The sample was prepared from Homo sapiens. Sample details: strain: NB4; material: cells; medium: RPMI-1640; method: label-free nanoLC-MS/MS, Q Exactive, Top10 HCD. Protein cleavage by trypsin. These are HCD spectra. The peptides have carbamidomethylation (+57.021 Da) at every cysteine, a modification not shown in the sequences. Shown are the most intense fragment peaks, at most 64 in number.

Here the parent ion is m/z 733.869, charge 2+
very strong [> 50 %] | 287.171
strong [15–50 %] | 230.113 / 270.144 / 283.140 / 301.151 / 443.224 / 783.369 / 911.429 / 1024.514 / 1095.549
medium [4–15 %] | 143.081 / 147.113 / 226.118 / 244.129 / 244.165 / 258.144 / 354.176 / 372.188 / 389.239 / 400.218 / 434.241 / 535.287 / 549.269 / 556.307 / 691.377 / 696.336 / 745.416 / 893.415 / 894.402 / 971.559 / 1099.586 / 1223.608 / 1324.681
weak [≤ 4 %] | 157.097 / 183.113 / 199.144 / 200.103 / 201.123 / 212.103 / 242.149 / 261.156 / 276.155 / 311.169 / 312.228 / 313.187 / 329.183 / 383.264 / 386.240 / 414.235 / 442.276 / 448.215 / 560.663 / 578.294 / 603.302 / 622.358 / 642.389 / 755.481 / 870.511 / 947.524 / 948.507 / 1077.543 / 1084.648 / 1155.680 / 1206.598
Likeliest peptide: (carb)-VTQAIQSFCLEK (prob. 0.99)
Modified residues: carbamylation on the N-terminus
Chemical formula: C63H103N17O21S
Bonds covered: 11 of 11
Species: Homo sapiens
Precursor neutral mass: 1465.723 Da
Residues the ladder does not order: none
Matched peaks: 143.081: b1; 147.113: y1; 200.103: internal QA; 212.103: internal TQ-H2O; 226.118: b2-H2O; 230.113: internal TQ; 242.149: internal IQ; 244.129: b2; 258.144: y2-H2O; 276.155: y2; 283.140: internal TQA-H2O; 301.151: internal TQA; 311.169: internal IQS-H2O; 313.187: internal QAI; 329.183: internal IQS; 354.176: b3-H2O; 372.188: b3; 389.239: y3; 400.218: internal AIQS; 414.235: internal TQAI; 443.224: b4; 549.269: y4; 556.307: b5; 603.302: y10-H2O^2; 696.336: y5; 783.369: y6; 893.415: y7-H2O; 894.402: y7-NH3; 911.429: y7; 1024.514: y8; 1077.543: y9-H2O; 1095.549: y9; 1223.608: y10